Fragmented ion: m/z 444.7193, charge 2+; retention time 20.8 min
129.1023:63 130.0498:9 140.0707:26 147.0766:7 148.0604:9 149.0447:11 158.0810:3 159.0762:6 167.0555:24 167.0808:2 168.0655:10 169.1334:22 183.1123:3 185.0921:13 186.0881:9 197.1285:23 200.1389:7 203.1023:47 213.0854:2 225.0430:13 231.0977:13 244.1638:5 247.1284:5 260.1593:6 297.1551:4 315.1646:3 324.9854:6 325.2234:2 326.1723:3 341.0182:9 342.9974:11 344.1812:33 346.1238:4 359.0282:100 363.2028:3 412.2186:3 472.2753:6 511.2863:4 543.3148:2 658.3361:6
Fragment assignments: y1 +E (148.0604), y2 +V (247.1284), y3 +P (344.1812), y4 +K (472.2753), y5 +A (543.3148), y6 +D (658.3361), b2 +TE (231.0977), b3 +D (346.1238), y1-H2O (130.0498), y3-H2O (326.1723), b2-H2O (213.0854), a2 (203.1023), int. DAK (315.1646), int. KPV (325.2234), int. DAKP (412.2186)
Candidates: {"TEDAKPVE": "99%"}
Chemical formula: C37H61N9O16
Calculated mass: 887.4236 Da
Precursor mass error: +0.5 ppm
Matched intensity: 28%
Cleavages seen: 6 of 7
Measured neutral mass: 887.424 Da
Termini: one end was not made by the enzyme
Order not shown by the fragments: T1-E2

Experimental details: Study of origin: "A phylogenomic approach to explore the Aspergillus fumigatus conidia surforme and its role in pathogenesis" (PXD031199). Enzyme: trypsin. The mass spectrometer used for acquisition was Q Exactive HF.